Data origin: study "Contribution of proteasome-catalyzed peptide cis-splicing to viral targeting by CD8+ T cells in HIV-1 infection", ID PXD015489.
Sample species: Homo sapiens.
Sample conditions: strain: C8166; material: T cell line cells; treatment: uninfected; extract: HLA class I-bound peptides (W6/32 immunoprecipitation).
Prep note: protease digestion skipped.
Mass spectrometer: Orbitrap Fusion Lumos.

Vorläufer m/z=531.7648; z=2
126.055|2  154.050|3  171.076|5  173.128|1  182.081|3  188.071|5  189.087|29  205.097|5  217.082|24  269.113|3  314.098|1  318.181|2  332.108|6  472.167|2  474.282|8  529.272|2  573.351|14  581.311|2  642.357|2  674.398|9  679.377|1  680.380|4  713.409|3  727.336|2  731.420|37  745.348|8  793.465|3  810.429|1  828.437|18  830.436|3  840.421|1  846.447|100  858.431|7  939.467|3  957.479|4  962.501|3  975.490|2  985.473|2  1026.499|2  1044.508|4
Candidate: SEDGTVRIW
Match probability: 0.70
Could also be: SEDGTVRLW (confidence 0.30)
Neutral mass: 1061.515 Da
Peaks accounted for (first sequence): 205.097 -> y1+; 318.181 -> y2+; 474.282 -> y3+; 573.351 -> y4+; 674.398 -> y5+; 731.420 -> y6+; 846.447 -> y7+; 975.490 -> y8+; 217.082 -> b2+; 332.108 -> b3+; 745.348 -> b7+; 858.431 -> b8+; 713.409 -> y6-H2O+; 828.437 -> y7-H2O+; 957.479 -> y8-H2O+; 314.098 -> b3-H2O+; 472.167 -> b5-H2O+; 727.336 -> b7-H2O+; 840.421 -> b8-H2O+; 189.087 -> a2+; 830.436 -> a8+